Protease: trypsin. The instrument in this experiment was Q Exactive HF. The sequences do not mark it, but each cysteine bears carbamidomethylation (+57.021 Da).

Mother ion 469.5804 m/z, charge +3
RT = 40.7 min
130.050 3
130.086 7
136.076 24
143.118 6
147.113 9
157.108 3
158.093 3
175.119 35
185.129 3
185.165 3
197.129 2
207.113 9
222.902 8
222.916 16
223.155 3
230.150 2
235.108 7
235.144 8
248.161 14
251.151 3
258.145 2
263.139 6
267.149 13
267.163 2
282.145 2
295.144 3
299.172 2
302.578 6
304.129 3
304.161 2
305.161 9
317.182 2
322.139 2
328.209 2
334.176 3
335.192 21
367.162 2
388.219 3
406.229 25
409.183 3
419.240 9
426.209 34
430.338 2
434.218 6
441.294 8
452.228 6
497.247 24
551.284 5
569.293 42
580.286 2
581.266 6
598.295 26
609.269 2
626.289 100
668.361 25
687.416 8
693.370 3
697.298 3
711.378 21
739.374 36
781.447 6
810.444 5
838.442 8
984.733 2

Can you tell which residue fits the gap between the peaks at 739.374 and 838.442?
The observed gap, 99.068, agrees with the residue mass of valine (V), 99.068.

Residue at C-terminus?
Lysine, symbol K.

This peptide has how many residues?
Length: 13 residues.

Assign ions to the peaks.
ion	m/z
y1 +K	147.113
y2 +T	248.161
y3 +S	335.192
y4 +A	406.229
y5 +Y	569.293
y6 +V	668.361
y7 +I	781.447
b4	426.209
b5 +A	497.247
b6 +E	626.289
b7 +I	739.374
b8 +V	838.442
b11^2 +YAS	580.286
y1-NH3	130.086
y2-H2O	230.150
y3-H2O	317.182
y4-H2O	388.219
y5-H2O	551.284
b4-NH3	409.183
b6-NH3	609.269
a6	598.295
a7	711.378
a8	810.444
int(YA-CO)	207.113
int(YA)	235.108
int(VY-CO)	235.144
int(VY)	263.139
int(YAS-H2O)	304.129
int(YAS)	322.139
int(VYA)	334.176
imm Y	136.076

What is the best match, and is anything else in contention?
RPGDAEIVYASTK 99%

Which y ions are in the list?
y1, y2, y3, y4, y5, y6 and y7.

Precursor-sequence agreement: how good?
The mass error is -0.5 ppm, as the calculated m/z is 469.5807.

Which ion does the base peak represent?
mz=626.289; ion=b6; description=the first 6 residues (RPGDAE), charge 1+